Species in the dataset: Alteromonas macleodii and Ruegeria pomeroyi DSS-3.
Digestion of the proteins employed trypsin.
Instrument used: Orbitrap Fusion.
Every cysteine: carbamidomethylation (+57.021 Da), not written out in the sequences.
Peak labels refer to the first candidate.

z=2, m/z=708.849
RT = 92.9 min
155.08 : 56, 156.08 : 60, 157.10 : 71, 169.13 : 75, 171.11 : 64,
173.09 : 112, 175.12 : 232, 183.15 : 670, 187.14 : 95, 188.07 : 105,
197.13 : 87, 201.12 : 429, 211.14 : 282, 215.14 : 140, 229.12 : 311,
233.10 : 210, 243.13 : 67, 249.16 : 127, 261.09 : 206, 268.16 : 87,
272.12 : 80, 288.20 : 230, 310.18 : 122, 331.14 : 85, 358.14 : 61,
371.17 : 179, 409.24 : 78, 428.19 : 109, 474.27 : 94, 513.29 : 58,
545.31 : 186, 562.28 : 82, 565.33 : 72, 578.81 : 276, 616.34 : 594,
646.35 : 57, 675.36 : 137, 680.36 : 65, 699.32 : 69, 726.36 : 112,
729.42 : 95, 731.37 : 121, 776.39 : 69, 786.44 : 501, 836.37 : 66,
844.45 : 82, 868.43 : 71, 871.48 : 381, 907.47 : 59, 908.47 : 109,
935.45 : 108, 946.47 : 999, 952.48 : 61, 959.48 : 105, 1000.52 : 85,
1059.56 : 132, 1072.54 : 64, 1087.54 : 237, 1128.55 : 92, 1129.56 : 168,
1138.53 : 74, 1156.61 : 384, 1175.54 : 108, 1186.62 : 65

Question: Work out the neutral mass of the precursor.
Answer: It is 1415.683 Da, since (m/z − 1.00728) × 2 gives that value.

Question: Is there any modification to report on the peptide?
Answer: Nope.

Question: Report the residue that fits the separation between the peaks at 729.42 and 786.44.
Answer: Between the peaks lies a gap of 57.02, matching glycine (G), for which the residue mass is 57.02.

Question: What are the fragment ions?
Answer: 171.11 int(GI), 175.12 y(1), 183.15 int(PI-28), 211.14 int(PI), 215.14 int(EL-28), 233.10 a(2), 243.13 int(EL), 261.09 b(2), 288.20 y(2), 331.14 int(ICG), 358.14 b(3), 371.17 int(PIC), 428.19 int(PICG), 474.27 y(4), 545.31 y(5), 578.81 y(11)^2, 616.34 y(6), 729.42 y(7), 786.44 y(8), 946.47 y(9), 1059.56 y(10), 1156.61 y(11)

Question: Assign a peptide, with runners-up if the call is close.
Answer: MEPICGIAAGELR, probability 99%
Probable second peptide in the scan: RPNEAMHVKPYGAVGQVEPVLCNLR [z=4] - 562.28 y(4), 675.36 y(5), 699.32 b(6), 871.48 y(7), 935.45 b(8), 1000.52 y(8)